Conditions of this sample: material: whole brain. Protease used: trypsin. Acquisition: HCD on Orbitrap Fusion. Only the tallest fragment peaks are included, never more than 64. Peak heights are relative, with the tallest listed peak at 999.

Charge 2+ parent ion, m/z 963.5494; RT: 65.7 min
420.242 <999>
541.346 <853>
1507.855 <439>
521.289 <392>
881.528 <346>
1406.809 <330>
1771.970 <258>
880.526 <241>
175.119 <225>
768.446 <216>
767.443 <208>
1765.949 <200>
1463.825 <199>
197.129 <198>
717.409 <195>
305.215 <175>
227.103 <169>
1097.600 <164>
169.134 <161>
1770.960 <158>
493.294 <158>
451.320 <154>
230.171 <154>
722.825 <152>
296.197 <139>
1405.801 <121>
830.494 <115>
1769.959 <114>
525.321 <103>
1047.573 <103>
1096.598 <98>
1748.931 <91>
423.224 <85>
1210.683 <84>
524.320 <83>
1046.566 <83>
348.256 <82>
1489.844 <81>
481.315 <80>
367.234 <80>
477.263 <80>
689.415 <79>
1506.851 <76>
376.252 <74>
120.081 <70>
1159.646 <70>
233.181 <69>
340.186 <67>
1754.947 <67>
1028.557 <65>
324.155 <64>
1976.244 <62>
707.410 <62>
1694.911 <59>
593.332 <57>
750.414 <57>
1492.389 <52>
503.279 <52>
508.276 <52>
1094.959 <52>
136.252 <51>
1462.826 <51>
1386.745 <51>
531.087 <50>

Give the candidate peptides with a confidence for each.
(tmtpro)-DTPVLSELPEPVVAR (99%)

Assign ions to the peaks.
internal-PV-CO = 169.13 | y(1) = 175.12 | internal-PV = 197.13 | internal-PE = 227.10 | internal-PVV = 296.20 | cleaved tag = 305.22 | internal-PEP = 324.16 | internal-ELP = 340.19 | internal-PVVA = 367.23 | b(1) = 420.24 | internal-PEPV = 423.22 | a(2) = 493.29 | b(2)-H2O = 503.28 | b(2) = 521.29 | y(5)-NH3 = 524.32 | y(5) = 541.35 | internal-PEPVVA = 593.33 | a(4) = 689.42 | b(4) = 717.41 | y(7)-NH3 = 750.41 | y(7) = 767.44 | b(5) = 830.49 | y(8) = 880.53 | b(7)-H2O = 1028.56 | b(7) = 1046.57 | b(7)+i = 1047.57 | y(10) = 1096.60 | b(8) = 1159.65 | y(13) = 1405.80 | y(14) = 1506.85

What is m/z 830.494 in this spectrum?
The signal at m/z 830.494 corresponds to b(5), namely the first 5 residues (DTPVL), charge 1+.